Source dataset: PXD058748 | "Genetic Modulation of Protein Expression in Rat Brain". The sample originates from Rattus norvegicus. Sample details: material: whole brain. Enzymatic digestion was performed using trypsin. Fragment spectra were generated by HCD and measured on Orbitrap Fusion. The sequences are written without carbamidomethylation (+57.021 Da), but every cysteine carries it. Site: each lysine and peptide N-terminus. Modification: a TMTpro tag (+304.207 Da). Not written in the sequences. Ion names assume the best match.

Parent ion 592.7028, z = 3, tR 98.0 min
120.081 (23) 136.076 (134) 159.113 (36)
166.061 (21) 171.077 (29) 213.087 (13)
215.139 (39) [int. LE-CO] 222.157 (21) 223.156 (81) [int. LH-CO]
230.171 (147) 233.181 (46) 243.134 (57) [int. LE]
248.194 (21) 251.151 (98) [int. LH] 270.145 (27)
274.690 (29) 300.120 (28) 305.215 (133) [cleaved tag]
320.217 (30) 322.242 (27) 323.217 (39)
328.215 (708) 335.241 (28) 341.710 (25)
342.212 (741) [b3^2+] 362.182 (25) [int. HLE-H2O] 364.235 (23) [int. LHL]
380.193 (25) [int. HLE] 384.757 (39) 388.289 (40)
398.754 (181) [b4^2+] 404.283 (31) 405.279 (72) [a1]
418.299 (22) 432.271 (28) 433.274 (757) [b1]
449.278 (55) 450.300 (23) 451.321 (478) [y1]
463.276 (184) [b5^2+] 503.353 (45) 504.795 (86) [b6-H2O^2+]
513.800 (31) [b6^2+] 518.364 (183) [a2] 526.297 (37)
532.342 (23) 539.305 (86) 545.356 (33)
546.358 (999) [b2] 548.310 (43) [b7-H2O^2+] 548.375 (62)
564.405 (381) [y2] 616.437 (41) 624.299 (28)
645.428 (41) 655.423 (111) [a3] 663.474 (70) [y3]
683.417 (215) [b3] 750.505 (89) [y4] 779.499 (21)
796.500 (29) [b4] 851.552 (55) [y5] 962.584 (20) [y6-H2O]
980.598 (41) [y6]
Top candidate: QLHLETSVLK
Posterior probability: 99%
Chemical formula: C68[13C]14H140N16[15N]4O22; Theoretical neutral mass: 1775.0802 Da; Mass error: +3.6 ppm; Cleavages seen: 9 of 9; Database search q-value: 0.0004; Protein: A-kinase anchor protein SPHKAP (Sphkap, P0C6C0); Neutral mass: 1775.087 Da; Order not shown by the fragments: none